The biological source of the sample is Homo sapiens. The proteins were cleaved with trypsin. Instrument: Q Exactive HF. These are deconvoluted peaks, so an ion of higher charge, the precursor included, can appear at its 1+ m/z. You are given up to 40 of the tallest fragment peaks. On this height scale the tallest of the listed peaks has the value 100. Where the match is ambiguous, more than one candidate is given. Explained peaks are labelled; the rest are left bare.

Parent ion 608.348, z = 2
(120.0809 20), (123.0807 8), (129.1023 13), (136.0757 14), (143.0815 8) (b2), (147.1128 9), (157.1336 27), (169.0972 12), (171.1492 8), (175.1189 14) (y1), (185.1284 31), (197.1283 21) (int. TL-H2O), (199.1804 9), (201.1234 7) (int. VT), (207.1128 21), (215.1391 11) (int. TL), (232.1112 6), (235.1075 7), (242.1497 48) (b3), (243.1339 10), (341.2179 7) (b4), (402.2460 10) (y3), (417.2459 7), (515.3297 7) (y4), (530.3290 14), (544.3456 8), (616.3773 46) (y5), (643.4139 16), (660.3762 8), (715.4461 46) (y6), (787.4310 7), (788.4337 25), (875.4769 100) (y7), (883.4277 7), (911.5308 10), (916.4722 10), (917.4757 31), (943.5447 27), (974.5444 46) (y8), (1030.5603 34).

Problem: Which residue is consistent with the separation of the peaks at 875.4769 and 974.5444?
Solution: The gap is 99.0675, which matches valine (V), residue mass 99.0684.

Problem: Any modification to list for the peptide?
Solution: Yes, it carries carbamidomethylation on C5.

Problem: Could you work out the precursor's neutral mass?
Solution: Mass (neutral) 1214.681 Da, computed as (m/z − 1.00728) × 2.

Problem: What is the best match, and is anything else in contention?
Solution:
1. AAVVC(+57.02)VTLLNR | very strong

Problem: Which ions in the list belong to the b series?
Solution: b2, b3 and b4.

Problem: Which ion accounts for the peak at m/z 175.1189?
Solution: m/z: 175.1189 | Ion: y1 | Description: the last residue (R), charge 1+

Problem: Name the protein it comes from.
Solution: Uridine phosphorylase 1 (UPP1, Q16831), residues 265 to 275.

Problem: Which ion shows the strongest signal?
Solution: The peak at m/z 875.4769 belongs to y7, i.e. the last 7 residues (CVTLLNR), charge 1+.